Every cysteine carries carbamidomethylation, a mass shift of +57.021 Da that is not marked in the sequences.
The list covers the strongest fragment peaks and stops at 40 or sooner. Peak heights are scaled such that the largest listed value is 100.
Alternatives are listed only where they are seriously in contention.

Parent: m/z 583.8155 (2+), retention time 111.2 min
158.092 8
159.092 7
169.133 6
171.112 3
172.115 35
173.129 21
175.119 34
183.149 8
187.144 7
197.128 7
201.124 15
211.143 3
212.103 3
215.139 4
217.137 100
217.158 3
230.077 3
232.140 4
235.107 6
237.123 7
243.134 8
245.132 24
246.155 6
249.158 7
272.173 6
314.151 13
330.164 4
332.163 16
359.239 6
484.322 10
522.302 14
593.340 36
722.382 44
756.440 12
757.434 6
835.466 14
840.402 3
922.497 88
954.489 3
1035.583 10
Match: MLSLEAYLAR (confidence 0.99)
Mods: none; Chemical formula: C52H87N13O15S; Calculated mass: 1165.6165 Da; Precursor mass error: -0.1 ppm; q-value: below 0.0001; Species: Ruegeria pomeroyi; Residues whose order the peaks leave open: none
Annotation:
158.092,y1-NH3
173.129,LS-CO internal
175.119,y1
201.124,LS internal
215.139,LE-CO internal
217.137,a2
235.107,AY internal
243.134,LE internal
245.132,b2
246.155,y2
314.151,b3-H2O
330.164,SLE internal
332.163,b3
359.239,y3
522.302,y4
593.340,y5
722.382,y6
835.466,y7
922.497,y8
1035.583,y9

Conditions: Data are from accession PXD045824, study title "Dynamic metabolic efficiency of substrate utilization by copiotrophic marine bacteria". The study's record names Alteromonas macleodii and Ruegeria pomeroyi DSS-3. Peptides were produced with trypsin as the protease. Mass spectrometer: Orbitrap Fusion.